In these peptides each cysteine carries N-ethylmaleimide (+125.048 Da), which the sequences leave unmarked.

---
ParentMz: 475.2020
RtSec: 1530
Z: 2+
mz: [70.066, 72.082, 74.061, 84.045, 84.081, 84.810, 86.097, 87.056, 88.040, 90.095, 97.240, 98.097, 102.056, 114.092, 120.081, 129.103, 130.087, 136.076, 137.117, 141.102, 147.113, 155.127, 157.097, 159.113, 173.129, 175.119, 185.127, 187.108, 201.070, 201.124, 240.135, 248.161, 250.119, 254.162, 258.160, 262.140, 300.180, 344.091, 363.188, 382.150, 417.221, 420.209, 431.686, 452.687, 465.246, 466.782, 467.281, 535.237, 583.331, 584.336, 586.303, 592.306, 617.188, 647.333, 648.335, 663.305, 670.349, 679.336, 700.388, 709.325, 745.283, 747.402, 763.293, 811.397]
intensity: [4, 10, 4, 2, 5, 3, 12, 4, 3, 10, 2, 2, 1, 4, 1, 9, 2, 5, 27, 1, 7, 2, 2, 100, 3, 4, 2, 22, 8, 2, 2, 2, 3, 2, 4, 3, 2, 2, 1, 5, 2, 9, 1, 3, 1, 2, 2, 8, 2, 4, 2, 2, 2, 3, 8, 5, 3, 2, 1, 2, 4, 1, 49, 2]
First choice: SVCDGTDK - firm
Modifications: only the fixed ones
Chemical formula: C37H60N10O17S
Monoisotopic mass: 948.3859 Da
Bonds covered: 7 of 7
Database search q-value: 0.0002
Taxon: Drosophila melanogaster
Marked peaks: {"y(1)": 147.11, "y(2)": 262.14, "y(3)": 363.19, "y(4)": 420.21, "y(5)": 535.24, "y(6)": 763.29, "y(6) 2+": 382.15, "y(7) 2+": 431.69, "b(2)": 187.11, "y(1)-H2O": 129.10, "y(1)-NH3": 130.09, "y(6)-H2O": 745.28, "a(2)": 159.11, "internal CD": 344.09, "imm V": 72.08, "imm T": 74.06, "imm K-NH3": 84.08, "imm D": 88.04}

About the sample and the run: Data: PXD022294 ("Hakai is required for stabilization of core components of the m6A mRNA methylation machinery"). The material is from Drosophila melanogaster. Sample details: strain: S2R+; material: cells; silac mix: Hakai knockdown (heavy) vs lacZ control knockdown (light), forward. Protein cleavage by trypsin. Mass spectrometer Q Exactive Plus, fragmentation HCD.